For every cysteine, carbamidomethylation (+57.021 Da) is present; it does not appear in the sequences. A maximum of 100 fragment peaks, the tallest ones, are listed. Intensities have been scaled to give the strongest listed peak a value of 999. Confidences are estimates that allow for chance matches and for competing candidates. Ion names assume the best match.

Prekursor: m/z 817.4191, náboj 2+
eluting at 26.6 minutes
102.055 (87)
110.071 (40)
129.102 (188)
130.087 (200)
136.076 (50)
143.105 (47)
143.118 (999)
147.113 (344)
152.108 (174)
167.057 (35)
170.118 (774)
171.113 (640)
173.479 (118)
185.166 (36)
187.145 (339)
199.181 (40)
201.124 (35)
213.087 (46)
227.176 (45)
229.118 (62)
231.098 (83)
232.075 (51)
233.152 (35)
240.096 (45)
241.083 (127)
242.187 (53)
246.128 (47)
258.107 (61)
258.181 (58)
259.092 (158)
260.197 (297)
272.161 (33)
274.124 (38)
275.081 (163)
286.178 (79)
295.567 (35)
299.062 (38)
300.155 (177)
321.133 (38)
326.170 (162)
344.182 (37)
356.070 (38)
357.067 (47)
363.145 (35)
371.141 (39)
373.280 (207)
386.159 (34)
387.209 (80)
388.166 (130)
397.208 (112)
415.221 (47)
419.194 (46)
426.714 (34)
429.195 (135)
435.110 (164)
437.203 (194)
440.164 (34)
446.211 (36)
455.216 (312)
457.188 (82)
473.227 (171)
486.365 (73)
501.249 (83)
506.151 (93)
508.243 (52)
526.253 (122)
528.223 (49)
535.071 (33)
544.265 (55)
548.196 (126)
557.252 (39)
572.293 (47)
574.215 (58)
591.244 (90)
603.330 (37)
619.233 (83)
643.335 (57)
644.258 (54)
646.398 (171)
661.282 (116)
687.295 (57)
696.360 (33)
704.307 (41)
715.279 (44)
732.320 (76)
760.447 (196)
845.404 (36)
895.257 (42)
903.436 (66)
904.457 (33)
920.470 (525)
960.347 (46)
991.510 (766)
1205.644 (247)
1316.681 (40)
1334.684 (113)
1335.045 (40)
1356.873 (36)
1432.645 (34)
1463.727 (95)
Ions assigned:
147.113: y1
260.197: y2
373.280: y3
486.365: y4
646.398: y5
760.447: y6
920.470: y7
991.510: y8
1205.644: y9
603.330: y9²⁺
1334.684: y10
1463.727: y11
171.113: b2
300.155: b3
429.195: b4
643.335: b5
129.102: y1-H2O
130.087: y1-NH3
242.187: y2-H2O
903.436: y7-NH3
1316.681: y10-H2O
696.360: b6-H2O
143.118: a2
272.161: a3
199.181: internal-LL-CO
201.124: internal-VE-CO
227.176: internal-LL
229.118: internal-VE
231.098: internal-EE-CO
232.075: internal-AC
241.083: internal-EE-H2O
246.128: internal-CL-CO
258.181: internal-K(hib)A-CO
259.092: internal-EE
274.124: internal-CL
275.081: internal-CN
286.178: internal-K(hib)A
326.170: internal-EK(hib)-H2O
344.182: internal-EK(hib)
387.209: internal-CLL
388.166: internal-NCL
397.208: internal-EK(hib)A-H2O
415.221: internal-EK(hib)A
435.110: internal-CNC
446.211: internal-K(hib)AC
455.216: internal-EEK(hib)-H2O
473.227: internal-EEK(hib)
501.249: internal-NCLL
506.151: internal-ACNC
544.265: internal-EEK(hib)A
548.196: internal-CNCL
572.293: internal-VEEK(hib)
102.055: imm. E
Suggested sequence: AVEEK(hib)ACNCLLLK, 0.90
Share of listed intensity explained: 70% | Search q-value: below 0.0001 | Observed mass: 1632.824 Da | Stretches of unproven order: A1-V2

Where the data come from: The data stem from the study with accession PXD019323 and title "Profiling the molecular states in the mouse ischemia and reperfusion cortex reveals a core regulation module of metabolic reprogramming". Material from Mus musculus was analysed. Proteolysis was carried out with trypsin. MS/MS on Q Exactive Plus, fragmentation by HCD.